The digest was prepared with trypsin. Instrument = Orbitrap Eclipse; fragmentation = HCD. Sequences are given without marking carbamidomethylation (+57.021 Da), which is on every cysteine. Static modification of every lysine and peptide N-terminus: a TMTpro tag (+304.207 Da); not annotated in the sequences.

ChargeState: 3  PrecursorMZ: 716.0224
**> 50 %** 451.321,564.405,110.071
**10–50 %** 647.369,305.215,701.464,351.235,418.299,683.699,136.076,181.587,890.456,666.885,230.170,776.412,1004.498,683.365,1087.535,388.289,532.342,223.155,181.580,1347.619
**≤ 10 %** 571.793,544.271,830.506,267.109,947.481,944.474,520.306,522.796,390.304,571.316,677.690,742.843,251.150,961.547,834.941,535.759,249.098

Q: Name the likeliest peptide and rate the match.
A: INDENNT[Phospho]MEHIK (99%)

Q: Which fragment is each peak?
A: 451.321 y(1) | 564.405 y(2) | 701.464 y(3) | 351.235 y(3)^2 | 830.506 y(4) | 961.547 y(5) | 418.299 b(1) | 532.342 b(2) | 647.369 b(3) | 776.412 b(4) | 890.456 b(5) | 1004.498 b(6) | 522.796 y(6)-H3PO4^2 | 1087.535 b(7)-H3PO4 | 1347.619 b(9)-H3PO4 | 742.843 b(10)-H3PO4^2 | 390.304 a(1) | 683.365 precursor-H3PO4^3 | 223.155 internal HI-CO | 249.098 internal EH-H2O | 251.150 internal HI | 267.109 internal EH | 110.071 H immonium | 305.215 tag ion | 683.699 precursor-H3PO4^3+i

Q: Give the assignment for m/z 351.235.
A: m/z 351.235 = y(3)^2; the last 3 residues (HIK), charge 2+.

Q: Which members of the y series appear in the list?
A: y1, y2, y3, y4 and y5.

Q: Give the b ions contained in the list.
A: b1, b2, b3, b4, b5 and b6.

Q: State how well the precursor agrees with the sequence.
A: The calculated value is m/z 716.0214, and the resulting error is +1.4 ppm.